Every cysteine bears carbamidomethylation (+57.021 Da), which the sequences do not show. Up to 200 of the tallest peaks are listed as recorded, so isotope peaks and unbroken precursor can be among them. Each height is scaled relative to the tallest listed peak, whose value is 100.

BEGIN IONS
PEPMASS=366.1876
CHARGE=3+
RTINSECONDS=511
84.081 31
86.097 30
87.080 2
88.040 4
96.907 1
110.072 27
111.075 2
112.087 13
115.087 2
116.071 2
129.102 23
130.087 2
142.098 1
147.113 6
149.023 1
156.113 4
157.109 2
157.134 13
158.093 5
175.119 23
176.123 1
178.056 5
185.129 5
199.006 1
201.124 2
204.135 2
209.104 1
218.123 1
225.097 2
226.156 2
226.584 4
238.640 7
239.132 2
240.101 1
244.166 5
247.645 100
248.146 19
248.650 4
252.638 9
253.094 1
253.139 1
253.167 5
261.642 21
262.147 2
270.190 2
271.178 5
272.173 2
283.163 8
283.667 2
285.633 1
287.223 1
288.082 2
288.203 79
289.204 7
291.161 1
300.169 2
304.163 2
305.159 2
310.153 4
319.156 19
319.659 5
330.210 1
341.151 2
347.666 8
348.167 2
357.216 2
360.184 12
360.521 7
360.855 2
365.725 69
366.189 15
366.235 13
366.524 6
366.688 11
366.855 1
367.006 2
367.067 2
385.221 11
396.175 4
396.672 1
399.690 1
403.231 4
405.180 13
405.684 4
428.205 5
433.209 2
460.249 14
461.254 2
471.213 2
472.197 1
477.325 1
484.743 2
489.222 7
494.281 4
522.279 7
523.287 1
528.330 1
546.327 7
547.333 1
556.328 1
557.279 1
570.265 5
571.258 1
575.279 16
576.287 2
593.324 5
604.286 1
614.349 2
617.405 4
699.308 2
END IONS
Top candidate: LRDHDGDLR 99%
Precursor error: -1.0 ppm
Protein match: TetR family transcriptional regulator (FRAAL3943, Q0RIS9)
Observed mass: 1095.541 Da
Fragment matches:
m/z 86.097: immonium L/I
m/z 88.040: immonium D
m/z 110.072: immonium H
m/z 111.075: immonium H 13C
m/z 112.087: immonium R-NH3
m/z 157.109: y1-H2O
m/z 158.093: y1-NH3
m/z 175.119: y1
m/z 176.123: y1 13C
m/z 225.097: internal DH-CO
m/z 252.638: b4-H2O 2+
m/z 253.094: internal DH
m/z 253.139: b4-H2O 2+ 13C
m/z 253.167: b2-NH3
m/z 261.642: b4 2+
m/z 262.147: b4 2+ 13C
m/z 270.190: b2
m/z 271.178: y2-NH3
m/z 288.082: internal DGD
m/z 288.203: y2
m/z 289.204: y2 13C
m/z 310.153: b5-H2O 2+
m/z 319.156: b5 2+
m/z 319.659: b5 2+ 13C
m/z 347.666: b6 2+
m/z 348.167: b6 2+ 13C
m/z 360.184: precursor-H2O 3+
m/z 360.521: precursor-H2O 3+ 13C
m/z 360.855: precursor-H2O 3+ 13C2
m/z 366.189: precursor 3+
m/z 366.524: precursor 3+ 13C
m/z 366.855: precursor 3+ 13C2
m/z 385.221: b3
m/z 396.175: b7-H2O 2+
m/z 396.672: b7-H2O 2+ 13C
m/z 403.231: y3
m/z 405.180: b7 2+
m/z 405.684: b7 2+ 13C
m/z 460.249: y4
m/z 461.254: y4 13C
m/z 494.281: a4
m/z 522.279: b4
m/z 575.279: y5
m/z 576.287: y5 13C

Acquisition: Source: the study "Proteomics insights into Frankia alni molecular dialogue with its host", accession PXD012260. Source organism: Frankia alni ACN14a. Sample conditions: strain: ACN14a. Digestion was done with trypsin. Source instrument: Q Exactive.